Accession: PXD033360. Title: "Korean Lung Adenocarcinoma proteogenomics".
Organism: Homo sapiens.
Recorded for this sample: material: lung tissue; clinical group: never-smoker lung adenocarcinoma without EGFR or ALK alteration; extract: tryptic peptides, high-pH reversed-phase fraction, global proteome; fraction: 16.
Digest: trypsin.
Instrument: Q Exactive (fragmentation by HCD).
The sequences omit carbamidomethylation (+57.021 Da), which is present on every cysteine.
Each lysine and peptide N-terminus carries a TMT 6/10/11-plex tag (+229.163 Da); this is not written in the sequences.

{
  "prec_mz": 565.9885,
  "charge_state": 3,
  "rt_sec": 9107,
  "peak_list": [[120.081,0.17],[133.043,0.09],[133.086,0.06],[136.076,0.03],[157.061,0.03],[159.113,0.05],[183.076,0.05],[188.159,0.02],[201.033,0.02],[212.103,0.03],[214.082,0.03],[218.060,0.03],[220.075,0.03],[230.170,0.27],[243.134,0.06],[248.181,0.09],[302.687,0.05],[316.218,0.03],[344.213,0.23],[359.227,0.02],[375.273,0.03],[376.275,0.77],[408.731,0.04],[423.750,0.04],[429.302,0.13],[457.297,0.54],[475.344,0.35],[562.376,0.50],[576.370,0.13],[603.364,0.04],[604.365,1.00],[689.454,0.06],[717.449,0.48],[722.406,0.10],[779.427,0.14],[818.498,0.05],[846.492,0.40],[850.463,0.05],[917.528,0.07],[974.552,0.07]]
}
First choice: NLFIEAGCSVK (99%)
Modifications: only the fixed ones
Chemical formula: C70[13C]8H128N16[15N]2O21S
Calculated monoisotopic mass: 1694.9431 Da
Error: +0.3 ppm
Intensity explained: 90%
Backbone bonds with an ion: 10 of 10
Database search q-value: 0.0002
Taxon: Homo sapiens
Measured neutral mass: 1694.944 Da
Assignments:
* 376.275 = y_1
* 475.344 = y_2
* 562.376 = y_3
* 722.406 = y_4
* 779.427 = y_5
* 850.463 = y_6
* 344.213 = b_1
* 457.297 = b_2
* 604.365 = b_3
* 717.449 = b_4
* 846.492 = b_5
* 917.528 = b_6
* 974.552 = b_7
* 316.218 = a_1
* 429.302 = a_2
* 576.370 = a_3
* 689.454 = a_4
* 818.498 = a_5
* 218.060 = int GC
* 243.134 = int IE
* 120.081 = F immonium
* 133.043 = C(cam) immonium
* 230.170 = tag ion